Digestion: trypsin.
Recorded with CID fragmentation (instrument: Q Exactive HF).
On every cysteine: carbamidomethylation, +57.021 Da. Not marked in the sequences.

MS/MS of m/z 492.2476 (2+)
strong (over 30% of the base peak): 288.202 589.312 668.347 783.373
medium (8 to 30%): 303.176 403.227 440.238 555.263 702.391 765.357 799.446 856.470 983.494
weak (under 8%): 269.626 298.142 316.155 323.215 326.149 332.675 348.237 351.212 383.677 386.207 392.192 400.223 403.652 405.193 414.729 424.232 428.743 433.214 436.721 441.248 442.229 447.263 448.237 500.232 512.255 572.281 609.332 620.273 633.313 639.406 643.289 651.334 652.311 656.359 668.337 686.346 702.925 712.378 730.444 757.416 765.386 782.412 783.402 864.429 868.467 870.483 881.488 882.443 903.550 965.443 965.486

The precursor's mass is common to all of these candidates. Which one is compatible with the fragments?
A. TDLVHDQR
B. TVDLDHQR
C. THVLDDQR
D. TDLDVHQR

Selected: B, TVDLDHQR.

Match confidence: 99%
Identified fragments: y(4)-NH3++ 269.63, b(3)-H2O+ 298.14, y(2)+ 303.18, y(6)-NH3++ 383.68, y(6)++ 392.19, b(7)++ 405.19, y(7)-NH3++ 433.21, y(3)+ 440.24, y(4)+ 555.26, y(5)+ 668.35, y(6)-H2O+ 765.36, y(6)+ 783.37, y(7)-H2O+ 864.43, y(7)+ 882.44, parent+ 983.49